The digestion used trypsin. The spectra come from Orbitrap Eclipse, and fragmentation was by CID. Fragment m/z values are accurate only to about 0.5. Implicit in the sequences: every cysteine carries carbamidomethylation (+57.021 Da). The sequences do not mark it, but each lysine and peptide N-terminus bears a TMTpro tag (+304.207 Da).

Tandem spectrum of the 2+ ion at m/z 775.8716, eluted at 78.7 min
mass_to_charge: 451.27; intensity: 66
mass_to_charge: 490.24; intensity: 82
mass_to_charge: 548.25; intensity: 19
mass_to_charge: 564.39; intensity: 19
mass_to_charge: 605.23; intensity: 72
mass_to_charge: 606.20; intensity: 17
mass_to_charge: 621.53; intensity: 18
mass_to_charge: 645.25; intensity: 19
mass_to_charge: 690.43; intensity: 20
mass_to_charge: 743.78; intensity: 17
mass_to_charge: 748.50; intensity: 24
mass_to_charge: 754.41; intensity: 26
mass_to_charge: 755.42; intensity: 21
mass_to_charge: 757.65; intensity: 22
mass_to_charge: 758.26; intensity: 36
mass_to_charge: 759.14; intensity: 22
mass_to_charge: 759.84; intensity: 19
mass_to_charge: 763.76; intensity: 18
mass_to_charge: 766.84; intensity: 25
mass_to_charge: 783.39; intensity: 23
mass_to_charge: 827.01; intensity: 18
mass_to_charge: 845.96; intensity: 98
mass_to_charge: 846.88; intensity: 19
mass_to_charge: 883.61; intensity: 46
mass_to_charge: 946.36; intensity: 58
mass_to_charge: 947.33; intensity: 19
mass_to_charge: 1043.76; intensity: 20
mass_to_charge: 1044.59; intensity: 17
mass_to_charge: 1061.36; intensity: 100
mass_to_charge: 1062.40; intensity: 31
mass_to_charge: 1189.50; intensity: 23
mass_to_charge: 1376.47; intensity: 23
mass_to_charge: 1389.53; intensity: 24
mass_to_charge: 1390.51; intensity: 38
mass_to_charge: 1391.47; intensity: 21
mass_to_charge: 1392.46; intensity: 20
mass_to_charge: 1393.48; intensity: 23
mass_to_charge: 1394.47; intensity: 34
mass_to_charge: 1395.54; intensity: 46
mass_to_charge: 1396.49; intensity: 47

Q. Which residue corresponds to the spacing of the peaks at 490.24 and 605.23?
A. The spacing comes out at 114.99. That corresponds to aspartate (D), residue mass 115.03.

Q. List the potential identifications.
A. GPWWDDWER [0.98]

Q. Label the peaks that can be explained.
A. {"y3": 490.24, "y4": 605.23, "y4 iso1": 606.20, "b3": 645.25, "p-18^2+": 766.84, "b5": 946.36, "b5 iso1": 947.33, "b6": 1061.36, "b6 iso1": 1062.40, "y8": 1189.50, "b8": 1376.47}